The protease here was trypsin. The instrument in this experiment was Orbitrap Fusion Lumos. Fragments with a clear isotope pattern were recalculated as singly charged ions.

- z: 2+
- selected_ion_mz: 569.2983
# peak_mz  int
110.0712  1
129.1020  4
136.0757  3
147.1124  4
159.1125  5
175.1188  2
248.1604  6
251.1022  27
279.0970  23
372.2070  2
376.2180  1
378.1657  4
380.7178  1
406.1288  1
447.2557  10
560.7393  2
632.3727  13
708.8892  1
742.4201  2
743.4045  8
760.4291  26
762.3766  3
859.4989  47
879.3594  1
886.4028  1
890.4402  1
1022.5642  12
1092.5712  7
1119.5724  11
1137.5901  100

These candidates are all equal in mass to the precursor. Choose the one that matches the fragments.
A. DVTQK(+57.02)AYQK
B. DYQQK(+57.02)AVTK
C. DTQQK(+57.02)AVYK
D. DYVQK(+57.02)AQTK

Result: D, DYVQK(+57.02)AQTK. The matched b and y ions number 2 for A, 6 for B, 2 for C and 13 for D.

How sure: 0.90
Matched peaks: 129.1020: y1-H2O+; 136.0757: imm Y; 147.1124: y1+; 248.1604: y2+; 251.1022: a2+; 279.0970: b2+; 372.2070: y6-NH3++; 376.2180: y3+; 378.1657: b3+; 380.7178: y6++; 447.2557: y4+; 632.3727: y5+; 742.4201: y6-H2O+; 743.4045: y6-NH3+; 760.4291: y6+; 762.3766: b6+; 859.4989: y7+; 890.4402: b7+; 1022.5642: y8+; 1137.5901: prec+